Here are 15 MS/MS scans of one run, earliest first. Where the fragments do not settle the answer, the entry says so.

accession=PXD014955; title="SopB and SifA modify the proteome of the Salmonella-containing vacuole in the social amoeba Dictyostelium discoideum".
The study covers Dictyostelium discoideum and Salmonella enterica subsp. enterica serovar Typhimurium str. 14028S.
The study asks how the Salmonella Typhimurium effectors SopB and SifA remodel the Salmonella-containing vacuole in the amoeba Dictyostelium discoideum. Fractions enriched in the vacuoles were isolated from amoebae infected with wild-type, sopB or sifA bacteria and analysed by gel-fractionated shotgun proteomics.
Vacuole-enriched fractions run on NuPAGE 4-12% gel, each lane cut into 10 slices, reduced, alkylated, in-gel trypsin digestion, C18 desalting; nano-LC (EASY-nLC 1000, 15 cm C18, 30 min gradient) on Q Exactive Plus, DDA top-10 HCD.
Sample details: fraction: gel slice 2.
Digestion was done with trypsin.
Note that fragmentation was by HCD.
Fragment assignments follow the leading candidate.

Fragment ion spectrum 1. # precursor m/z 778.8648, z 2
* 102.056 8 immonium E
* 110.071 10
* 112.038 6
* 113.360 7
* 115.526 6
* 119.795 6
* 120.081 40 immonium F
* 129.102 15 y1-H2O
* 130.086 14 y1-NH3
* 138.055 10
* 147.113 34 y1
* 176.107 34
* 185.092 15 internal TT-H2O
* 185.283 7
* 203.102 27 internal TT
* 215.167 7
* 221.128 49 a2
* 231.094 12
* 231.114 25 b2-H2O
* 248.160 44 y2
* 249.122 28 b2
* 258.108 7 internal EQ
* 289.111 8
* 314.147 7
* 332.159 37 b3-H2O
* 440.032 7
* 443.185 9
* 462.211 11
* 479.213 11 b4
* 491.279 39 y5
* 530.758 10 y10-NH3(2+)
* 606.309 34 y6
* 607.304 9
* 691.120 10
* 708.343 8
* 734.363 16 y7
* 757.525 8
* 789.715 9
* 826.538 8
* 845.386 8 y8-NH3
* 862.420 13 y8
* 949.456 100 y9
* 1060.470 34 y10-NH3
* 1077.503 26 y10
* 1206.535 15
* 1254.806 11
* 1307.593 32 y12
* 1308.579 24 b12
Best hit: FTTEQSQQDSGVTK via the M+1 peak
Confidence in the match: 0.99
Modified residues: none | Cleavages seen: 9 of 13 | Taxon: Dictyostelium discoideum | Measured neutral mass: 1555.715 Da (M+1 peak)

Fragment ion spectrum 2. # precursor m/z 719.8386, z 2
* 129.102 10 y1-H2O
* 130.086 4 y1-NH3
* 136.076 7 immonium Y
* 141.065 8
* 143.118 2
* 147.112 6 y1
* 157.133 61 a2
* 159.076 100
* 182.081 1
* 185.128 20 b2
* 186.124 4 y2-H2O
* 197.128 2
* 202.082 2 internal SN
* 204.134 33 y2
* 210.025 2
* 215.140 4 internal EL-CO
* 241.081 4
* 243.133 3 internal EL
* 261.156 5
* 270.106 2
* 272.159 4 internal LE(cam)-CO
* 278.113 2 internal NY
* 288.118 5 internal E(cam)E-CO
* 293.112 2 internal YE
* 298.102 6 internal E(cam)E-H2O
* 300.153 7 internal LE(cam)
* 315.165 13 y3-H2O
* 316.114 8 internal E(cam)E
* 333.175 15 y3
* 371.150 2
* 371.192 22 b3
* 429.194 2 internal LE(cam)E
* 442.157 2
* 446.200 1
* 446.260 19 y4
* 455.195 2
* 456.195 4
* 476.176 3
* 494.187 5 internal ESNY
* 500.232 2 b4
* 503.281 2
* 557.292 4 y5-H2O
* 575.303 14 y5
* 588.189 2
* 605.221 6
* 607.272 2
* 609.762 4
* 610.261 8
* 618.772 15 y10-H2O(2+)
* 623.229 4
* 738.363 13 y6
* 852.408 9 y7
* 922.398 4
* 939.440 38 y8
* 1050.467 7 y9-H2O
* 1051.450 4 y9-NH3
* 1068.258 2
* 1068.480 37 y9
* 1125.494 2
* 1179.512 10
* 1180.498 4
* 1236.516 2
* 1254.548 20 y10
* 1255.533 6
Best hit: ALE(cam)ESNYELEGK
Confidence in the match: 0.70
Measured neutral mass: 1437.663 Da

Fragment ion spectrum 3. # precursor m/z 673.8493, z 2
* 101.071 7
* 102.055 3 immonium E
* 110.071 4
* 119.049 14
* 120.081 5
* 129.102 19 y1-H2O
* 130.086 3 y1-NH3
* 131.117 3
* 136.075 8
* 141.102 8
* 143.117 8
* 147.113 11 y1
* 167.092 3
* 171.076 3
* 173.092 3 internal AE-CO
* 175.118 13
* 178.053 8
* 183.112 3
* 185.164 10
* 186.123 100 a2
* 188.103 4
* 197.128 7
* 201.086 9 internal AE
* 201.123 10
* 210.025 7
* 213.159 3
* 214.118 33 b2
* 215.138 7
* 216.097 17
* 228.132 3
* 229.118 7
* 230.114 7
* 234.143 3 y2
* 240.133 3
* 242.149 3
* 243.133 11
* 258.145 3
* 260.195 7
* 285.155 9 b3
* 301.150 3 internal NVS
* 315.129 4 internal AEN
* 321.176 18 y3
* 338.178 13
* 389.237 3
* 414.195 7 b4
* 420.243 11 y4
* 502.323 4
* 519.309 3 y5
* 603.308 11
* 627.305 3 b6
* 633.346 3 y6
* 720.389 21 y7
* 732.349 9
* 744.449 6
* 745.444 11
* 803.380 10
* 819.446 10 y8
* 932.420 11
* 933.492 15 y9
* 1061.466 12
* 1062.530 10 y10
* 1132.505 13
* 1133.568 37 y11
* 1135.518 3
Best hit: (cam)-GVAENVSNVVSSK
Confidence in the match: 0.65
Measured neutral mass: 1345.684 Da

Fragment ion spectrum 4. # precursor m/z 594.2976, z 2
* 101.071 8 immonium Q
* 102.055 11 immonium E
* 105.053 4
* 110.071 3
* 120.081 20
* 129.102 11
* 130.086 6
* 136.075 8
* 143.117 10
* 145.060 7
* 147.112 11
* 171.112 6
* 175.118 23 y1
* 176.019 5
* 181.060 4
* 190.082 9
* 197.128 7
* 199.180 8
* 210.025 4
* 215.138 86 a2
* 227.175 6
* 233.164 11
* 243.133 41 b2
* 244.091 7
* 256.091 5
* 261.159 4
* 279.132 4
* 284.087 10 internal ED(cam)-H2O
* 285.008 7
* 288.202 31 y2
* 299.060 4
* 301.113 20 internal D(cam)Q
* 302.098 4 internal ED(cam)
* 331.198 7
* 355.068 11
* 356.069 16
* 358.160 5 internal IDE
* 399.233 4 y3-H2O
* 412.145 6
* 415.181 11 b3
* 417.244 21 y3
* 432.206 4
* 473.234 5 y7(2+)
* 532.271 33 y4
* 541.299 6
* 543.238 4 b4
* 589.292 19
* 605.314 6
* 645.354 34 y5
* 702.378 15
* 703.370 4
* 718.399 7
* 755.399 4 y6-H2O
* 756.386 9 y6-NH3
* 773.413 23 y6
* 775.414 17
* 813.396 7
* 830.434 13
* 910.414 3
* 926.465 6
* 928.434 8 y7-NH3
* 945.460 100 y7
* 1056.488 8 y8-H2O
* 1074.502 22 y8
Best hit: LED(cam)QIDELR
Confidence in the match: 0.75
Measured neutral mass: 1186.581 Da

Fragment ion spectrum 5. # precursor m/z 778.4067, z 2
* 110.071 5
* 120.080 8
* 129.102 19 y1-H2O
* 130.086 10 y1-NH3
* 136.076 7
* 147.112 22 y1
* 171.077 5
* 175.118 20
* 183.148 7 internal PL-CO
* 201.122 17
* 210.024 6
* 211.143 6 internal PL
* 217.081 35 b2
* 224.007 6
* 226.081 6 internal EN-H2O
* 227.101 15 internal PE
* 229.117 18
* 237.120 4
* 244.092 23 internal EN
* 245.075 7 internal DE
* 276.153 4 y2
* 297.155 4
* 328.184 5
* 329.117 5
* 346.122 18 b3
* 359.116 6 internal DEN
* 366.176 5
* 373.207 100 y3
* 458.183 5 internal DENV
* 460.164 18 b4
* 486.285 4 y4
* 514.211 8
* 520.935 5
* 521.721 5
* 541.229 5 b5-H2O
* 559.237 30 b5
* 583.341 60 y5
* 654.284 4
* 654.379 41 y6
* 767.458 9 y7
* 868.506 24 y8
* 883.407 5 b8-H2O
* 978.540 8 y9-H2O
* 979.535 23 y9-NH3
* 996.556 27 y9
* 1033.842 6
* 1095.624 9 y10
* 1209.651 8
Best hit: TDENVQTLAPLPEK via the M+1 peak
Confidence in the match: 0.99
Modified residues: none | Cleavages seen: 12 of 13 | Taxon: Dictyostelium discoideum | Measured neutral mass: 1554.799 Da (M+1 peak)

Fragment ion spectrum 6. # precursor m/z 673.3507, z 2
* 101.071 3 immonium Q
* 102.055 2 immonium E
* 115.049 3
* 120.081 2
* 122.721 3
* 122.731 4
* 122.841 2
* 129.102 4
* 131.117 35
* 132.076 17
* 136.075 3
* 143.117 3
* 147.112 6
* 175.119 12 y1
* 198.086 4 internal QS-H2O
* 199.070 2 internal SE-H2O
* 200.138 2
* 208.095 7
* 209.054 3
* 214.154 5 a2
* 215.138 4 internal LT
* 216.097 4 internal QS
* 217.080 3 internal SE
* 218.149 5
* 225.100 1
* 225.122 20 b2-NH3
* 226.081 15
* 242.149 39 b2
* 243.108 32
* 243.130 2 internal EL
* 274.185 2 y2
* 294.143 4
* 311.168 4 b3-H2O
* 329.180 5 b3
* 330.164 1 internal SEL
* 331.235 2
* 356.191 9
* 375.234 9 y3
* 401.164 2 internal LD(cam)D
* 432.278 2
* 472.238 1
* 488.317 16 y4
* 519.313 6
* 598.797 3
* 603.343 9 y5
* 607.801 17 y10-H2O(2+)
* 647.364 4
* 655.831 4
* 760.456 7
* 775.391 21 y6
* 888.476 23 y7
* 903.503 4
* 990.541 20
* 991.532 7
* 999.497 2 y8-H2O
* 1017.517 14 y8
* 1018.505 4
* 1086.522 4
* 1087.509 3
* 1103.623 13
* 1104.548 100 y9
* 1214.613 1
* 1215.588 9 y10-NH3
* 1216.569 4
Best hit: LQSELD(cam)DLTVR
Confidence in the match: 0.75
Measured neutral mass: 1344.687 Da

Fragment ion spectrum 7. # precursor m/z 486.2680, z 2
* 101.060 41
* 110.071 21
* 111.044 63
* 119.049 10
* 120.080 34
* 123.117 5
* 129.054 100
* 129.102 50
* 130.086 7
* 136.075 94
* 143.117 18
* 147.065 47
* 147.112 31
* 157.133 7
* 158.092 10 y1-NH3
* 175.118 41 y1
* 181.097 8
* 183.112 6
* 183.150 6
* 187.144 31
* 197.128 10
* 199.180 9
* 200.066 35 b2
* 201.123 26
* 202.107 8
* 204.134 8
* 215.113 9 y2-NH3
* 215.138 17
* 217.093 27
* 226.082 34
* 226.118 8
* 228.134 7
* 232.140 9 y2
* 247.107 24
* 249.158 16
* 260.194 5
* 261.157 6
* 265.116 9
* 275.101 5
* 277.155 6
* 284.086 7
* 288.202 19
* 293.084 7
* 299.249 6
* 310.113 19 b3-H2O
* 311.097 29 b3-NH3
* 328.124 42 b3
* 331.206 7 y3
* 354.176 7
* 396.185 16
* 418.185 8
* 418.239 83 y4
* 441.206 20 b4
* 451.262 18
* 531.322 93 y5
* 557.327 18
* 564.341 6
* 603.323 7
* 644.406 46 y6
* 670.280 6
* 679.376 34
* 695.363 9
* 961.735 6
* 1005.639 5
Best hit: (fo)-GNQLISVGR
Confidence in the match: 0.85
Modified residues: formylation on the N-terminus | Cleavages seen: 7 of 8 | Taxon: Dictyostelium discoideum | Measured neutral mass: 970.521 Da

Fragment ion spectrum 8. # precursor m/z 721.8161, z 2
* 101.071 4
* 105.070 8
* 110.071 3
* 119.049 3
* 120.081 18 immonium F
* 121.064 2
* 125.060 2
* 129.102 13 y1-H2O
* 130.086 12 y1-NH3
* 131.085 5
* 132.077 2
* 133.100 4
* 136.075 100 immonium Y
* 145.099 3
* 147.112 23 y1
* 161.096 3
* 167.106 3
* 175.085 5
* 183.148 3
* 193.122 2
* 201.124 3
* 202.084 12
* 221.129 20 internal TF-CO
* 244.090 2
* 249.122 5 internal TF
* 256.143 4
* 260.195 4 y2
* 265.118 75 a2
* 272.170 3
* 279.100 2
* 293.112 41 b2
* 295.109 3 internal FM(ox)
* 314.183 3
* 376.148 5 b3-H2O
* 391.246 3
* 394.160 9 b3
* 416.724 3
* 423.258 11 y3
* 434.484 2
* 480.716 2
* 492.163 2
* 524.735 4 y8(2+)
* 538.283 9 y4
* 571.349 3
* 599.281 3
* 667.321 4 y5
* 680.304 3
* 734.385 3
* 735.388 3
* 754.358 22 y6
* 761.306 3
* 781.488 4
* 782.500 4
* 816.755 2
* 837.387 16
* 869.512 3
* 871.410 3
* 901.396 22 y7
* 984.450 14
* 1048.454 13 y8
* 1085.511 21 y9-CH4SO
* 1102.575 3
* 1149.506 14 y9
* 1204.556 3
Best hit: YETFM(ox)SEDYLK via the M+1 peak
Confidence in the match: 0.99
Modified residues: oxidation on M5 | Cleavages seen: 9 of 10 | Taxon: Dictyostelium discoideum | Measured neutral mass: 1441.618 Da (M+1 peak)

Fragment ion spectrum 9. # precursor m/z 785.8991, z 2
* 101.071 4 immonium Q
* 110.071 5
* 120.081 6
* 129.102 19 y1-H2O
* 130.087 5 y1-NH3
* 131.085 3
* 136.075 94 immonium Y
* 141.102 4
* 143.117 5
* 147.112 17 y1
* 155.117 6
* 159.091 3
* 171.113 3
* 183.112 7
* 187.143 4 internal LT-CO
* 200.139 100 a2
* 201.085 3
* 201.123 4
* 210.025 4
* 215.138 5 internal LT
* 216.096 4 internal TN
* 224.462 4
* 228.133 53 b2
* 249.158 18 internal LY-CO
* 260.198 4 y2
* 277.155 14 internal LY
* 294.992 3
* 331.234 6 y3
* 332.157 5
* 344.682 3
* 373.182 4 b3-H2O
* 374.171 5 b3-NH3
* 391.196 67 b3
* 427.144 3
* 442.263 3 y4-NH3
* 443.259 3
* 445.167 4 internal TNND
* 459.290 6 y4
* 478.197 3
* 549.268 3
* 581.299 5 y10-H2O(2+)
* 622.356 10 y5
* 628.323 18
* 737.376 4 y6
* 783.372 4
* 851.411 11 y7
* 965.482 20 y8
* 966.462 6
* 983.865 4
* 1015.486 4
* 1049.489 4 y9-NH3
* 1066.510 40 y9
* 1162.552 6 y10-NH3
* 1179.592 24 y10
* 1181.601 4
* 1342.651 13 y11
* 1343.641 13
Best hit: NLYLTNNDYQALK via the M+1 peak
Confidence in the match: 0.99
Modified residues: none | Cleavages seen: 11 of 12 | Taxon: Dictyostelium discoideum | Measured neutral mass: 1569.784 Da (M+1 peak)

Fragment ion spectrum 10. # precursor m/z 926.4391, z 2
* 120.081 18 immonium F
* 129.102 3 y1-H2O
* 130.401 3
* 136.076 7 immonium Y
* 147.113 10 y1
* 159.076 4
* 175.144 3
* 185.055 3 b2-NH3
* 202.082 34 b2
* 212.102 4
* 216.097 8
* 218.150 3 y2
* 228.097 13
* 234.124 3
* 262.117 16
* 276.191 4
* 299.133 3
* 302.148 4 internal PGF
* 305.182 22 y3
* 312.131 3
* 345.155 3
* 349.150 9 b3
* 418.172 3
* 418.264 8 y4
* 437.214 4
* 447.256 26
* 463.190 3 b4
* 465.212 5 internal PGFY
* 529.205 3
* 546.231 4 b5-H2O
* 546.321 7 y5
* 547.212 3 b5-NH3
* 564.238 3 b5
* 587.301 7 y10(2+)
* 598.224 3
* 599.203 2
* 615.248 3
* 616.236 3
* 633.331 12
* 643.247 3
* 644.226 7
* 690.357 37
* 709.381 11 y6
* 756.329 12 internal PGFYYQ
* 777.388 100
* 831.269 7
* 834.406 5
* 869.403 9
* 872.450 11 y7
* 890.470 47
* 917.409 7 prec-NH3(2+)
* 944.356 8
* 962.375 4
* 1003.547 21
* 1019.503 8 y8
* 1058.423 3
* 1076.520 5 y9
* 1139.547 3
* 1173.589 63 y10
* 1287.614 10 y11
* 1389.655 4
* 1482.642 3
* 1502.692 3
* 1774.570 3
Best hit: SNFNTNPGFYYQISAK via the M+1 peak
Confidence in the match: 0.99
Modified residues: none | Cleavages seen: 14 of 15 | Taxon: Dictyostelium discoideum | Measured neutral mass: 1850.864 Da (M+1 peak)

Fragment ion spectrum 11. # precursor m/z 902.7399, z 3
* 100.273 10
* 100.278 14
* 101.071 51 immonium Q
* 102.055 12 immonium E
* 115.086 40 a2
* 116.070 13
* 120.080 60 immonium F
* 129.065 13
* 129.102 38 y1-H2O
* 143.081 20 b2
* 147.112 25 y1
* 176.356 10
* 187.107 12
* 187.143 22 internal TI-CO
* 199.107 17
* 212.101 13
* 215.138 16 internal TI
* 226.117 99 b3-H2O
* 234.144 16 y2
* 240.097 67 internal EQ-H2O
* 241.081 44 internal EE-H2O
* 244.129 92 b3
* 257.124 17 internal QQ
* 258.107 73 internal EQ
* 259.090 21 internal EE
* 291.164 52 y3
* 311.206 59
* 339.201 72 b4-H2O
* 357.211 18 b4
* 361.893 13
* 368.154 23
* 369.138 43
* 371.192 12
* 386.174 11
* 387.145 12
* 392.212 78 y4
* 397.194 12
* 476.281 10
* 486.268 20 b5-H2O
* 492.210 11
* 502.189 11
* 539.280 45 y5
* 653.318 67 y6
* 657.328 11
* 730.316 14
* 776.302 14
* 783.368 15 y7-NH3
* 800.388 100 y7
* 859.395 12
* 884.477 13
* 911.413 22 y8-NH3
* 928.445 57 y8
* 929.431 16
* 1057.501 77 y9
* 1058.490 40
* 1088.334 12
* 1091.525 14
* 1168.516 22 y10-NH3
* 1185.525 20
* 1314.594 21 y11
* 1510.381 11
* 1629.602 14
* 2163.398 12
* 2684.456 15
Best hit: AATIFDEQQQEEEQEQFNFTGSK via the M+2 peak
Confidence in the match: 0.98
Modified residues: none | Cleavages seen: 13 of 22 | Taxon: Dictyostelium discoideum | Measured neutral mass: 2705.198 Da (M+2 peak)

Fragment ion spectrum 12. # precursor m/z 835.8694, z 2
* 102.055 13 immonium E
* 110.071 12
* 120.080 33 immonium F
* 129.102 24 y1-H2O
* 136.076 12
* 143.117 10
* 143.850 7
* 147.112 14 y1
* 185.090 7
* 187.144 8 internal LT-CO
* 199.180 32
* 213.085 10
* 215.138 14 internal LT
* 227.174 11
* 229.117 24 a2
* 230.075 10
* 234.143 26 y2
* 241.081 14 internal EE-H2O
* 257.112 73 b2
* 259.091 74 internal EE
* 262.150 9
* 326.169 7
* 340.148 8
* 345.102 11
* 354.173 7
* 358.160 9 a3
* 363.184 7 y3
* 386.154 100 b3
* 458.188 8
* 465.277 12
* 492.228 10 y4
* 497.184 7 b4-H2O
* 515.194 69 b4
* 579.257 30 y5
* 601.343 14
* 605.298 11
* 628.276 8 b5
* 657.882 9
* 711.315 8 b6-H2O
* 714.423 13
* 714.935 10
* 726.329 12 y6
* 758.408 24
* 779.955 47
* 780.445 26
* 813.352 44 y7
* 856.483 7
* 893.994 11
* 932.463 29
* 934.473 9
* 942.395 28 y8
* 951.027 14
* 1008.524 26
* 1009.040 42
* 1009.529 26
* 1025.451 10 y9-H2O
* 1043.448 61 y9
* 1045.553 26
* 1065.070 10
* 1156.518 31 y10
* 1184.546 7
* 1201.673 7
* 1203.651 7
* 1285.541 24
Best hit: (fo)-EVEELTESFSEESK
Confidence in the match: 0.90
Modified residues: formylation on the N-terminus | Cleavages seen: 12 of 13 | Taxon: Dictyostelium discoideum | Measured neutral mass: 1669.724 Da

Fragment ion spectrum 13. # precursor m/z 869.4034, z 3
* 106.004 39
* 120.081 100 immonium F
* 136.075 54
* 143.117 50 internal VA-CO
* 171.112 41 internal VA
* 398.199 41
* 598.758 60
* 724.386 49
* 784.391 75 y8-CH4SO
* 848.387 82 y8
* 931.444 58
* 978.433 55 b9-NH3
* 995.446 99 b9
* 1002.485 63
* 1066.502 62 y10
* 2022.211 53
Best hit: SPNSVEFFSNSPFVAFGGPDSM(ox)IR via the M+1 peak
Confidence in the match: 0.45
Next best: SPNSVEFFSN(deam)SPFVAFGGPDSM(ox)IR (confidence 0.10); SPN(deam)SVEFFSNSPFVAFGGPDSM(ox)IR (confidence 0.05)
Either deamidation, or the instrument picked a heavier isotope.
Measured neutral mass: 2605.188 Da (M+1 peak)

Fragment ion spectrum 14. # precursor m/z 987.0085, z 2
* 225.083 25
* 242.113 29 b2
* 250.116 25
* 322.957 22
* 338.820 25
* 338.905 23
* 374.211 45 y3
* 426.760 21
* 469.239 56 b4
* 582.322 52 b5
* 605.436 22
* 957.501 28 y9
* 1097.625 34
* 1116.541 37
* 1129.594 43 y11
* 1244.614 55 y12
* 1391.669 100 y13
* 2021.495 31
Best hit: (cam)-SPLNLFDTANGLIADAQR
Confidence in the match: 0.35
Measured neutral mass: 1972.002 Da

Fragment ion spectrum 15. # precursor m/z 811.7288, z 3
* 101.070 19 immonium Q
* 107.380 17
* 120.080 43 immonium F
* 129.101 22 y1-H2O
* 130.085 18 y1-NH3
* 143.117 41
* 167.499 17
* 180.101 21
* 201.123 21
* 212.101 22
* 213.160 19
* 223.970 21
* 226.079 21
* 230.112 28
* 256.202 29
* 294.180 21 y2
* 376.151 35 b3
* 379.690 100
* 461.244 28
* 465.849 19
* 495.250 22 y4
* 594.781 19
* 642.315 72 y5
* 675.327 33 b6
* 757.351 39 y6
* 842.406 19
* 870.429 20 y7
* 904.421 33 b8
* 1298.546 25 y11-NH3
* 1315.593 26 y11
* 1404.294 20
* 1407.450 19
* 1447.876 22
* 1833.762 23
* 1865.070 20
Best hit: IM(ox)DLSVTQLVENDSLDFSNFK via the M+2 peak
Confidence in the match: 0.85
Modified residues: oxidation on M2 | Cleavages seen: 9 of 20 | Measured neutral mass: 2432.165 Da (M+2 peak)